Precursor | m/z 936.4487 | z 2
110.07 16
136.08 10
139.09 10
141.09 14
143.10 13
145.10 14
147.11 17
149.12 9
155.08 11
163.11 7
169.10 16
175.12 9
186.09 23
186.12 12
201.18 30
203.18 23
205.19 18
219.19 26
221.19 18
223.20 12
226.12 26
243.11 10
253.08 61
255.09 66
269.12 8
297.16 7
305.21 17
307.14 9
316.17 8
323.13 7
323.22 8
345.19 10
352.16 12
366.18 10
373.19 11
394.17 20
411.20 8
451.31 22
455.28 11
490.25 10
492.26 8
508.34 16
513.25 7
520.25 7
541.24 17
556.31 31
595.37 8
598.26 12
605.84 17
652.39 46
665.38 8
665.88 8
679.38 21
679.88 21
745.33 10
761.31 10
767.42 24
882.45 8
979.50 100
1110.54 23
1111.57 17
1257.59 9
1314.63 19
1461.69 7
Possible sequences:
1. NAGPAFGFMPDDGSGK(itraq8) | 99%
Chemical formula: C75[13C]7H122N21[15N]O26S; Calculated monoisotopic mass: 1870.8827 Da; Precursor mass error: +0.1 ppm; Protein: Gelsolin (C7M84_011321, A0A3R7MUZ7); Measured neutral mass: 1870.883 Da; Residues whose order the peaks leave open: N1-A2, P4-A5, G7-F8
Annotated peaks: 186.09 = b2, 226.12 = internal AGP, 243.11 = b3, 297.16 = internal AGPA, 316.17 = internal PAF, 323.13 = b4-NH3, 352.16 = internal FGF, 373.19 = internal GPAF, 394.17 = b5-NH3, 411.20 = b5, 451.31 = y1, 508.34 = y2, 520.25 = internal PAFGF, 541.24 = b6-NH3, 595.37 = y3, 598.26 = b7-NH3, 652.39 = y4, 745.33 = b8-NH3, 767.42 = y5, 882.45 = y6, 979.50 = y7, 1110.54 = y8, 1314.63 = y10, 1461.69 = y11

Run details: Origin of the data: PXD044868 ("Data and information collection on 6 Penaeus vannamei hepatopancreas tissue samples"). Source species: Penaeus vannamei. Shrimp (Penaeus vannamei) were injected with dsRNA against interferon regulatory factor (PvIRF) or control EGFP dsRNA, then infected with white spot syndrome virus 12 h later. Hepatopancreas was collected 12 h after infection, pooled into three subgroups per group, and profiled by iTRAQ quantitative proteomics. The proteins underwent trypsin digestion. Mass spectrometer used: Q Exactive HF.